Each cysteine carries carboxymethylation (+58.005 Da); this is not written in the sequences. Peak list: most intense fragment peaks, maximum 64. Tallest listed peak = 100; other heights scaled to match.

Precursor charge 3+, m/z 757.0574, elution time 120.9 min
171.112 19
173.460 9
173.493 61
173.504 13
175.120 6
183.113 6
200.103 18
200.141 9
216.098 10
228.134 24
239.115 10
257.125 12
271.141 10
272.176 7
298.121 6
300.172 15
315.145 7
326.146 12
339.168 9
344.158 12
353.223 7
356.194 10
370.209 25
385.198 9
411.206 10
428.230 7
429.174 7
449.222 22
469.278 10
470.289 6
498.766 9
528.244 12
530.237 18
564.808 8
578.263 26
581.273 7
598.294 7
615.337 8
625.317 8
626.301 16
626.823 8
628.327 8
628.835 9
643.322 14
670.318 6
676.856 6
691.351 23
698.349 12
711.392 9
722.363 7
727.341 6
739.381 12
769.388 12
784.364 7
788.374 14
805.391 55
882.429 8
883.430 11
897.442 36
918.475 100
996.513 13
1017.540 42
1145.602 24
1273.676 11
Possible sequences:
- VAAQVDGGAQVQQVLNIECLR 0.99
Mods: only the fixed ones | Calculated mass: 2268.1532 Da | Mass error: -1.3 ppm | Intensity explained: 54%
Fragment assignments:
171.112 19 b2
173.460 9 ?
173.493 61 ?
173.504 13 ?
175.120 6 y1
183.113 6 ?
200.103 18 AQ internal
200.141 9 QV-CO internal
216.098 10 ?
228.134 24 QV internal
239.115 10 ?
257.125 12 QQ internal
271.141 10 AAQ internal
272.176 7 ?
298.121 6 ?
300.172 15 ?
315.145 7 ?
326.146 12 ?
339.168 9 ?
344.158 12 ?
353.223 7 ?
356.194 10 QVQ internal
370.209 25 b4
385.198 9 ?
411.206 10 ?
428.230 7 ?
429.174 7 ?
449.222 22 y3
469.278 10 b5
470.289 6 ?
498.766 9 ?
528.244 12 ?
530.237 18 ?
564.808 8 ?
578.263 26 y4
581.273 7 ?
598.294 7 ?
615.337 8 ?
625.317 8 ?
626.301 16 ?
626.823 8 ?
628.327 8 y10-H2O++
628.835 9 ?
643.322 14 ?
670.318 6 ?
676.856 6 ?
691.351 23 y5
698.349 12 b8
711.392 9 ?
722.363 7 ?
727.341 6 ?
739.381 12 ?
769.388 12 b9
784.364 7 ?
788.374 14 ?
805.391 55 y6
882.429 8 ?
883.430 11 ?
897.442 36 b10
918.475 100 y7
996.513 13 b11
1017.540 42 y8
1145.602 24 y9
1273.676 11 ?

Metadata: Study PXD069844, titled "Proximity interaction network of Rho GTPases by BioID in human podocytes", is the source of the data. Taxon: Homo sapiens. Sample conditions: material: immortalized podocytes, streptavidin pulldown. The digestion used trypsin. MS instrument: Orbitrap Fusion.